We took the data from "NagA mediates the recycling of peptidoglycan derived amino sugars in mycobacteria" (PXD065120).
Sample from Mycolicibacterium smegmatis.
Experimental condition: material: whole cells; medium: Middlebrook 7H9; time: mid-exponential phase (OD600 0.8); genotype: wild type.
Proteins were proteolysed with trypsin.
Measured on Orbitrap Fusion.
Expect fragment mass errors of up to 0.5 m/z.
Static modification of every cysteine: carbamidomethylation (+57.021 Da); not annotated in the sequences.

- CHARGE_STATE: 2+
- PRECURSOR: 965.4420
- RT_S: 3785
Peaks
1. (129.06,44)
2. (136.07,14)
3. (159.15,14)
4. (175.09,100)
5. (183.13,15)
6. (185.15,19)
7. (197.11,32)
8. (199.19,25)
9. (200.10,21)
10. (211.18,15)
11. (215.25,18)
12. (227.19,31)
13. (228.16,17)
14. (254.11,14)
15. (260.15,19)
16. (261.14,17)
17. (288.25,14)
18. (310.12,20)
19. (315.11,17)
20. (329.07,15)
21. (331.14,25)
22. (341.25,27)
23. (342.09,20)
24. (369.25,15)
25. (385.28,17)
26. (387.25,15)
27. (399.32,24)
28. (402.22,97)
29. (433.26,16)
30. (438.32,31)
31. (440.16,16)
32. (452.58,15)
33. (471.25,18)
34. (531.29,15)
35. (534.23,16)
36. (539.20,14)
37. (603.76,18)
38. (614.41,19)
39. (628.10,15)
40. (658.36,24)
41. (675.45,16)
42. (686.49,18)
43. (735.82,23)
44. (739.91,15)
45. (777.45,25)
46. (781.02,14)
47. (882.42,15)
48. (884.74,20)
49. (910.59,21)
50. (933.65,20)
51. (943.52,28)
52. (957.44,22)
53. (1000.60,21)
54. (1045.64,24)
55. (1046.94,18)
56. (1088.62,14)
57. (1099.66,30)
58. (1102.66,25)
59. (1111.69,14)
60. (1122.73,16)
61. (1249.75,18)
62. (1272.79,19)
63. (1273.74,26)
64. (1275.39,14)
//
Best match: AMGAMAMFGERYPDQVR
Probability: 99%
Elemental formula: C82H128N24O24S3; Calculated mass: 1928.8695 Da; Share of listed intensity explained: 23%; Bonds covered: 5 of 16; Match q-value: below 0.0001; Protein match: Alanine--tRNA ligase (alaS, A0QWQ4); Position in protein: 654-670; Neutral mass: 1928.869 Da; Residues whose order the peaks leave open: A1-G3, M5-R11, P13-D14, Q15-R17
Identified fragments:
m/z 136.07: immonium Y
m/z 175.09: y1 or a2
m/z 185.15: b2-H2O
m/z 260.15: b3
m/z 331.14: b4
m/z 402.22: y3
m/z 614.41: y5
m/z 777.45: y6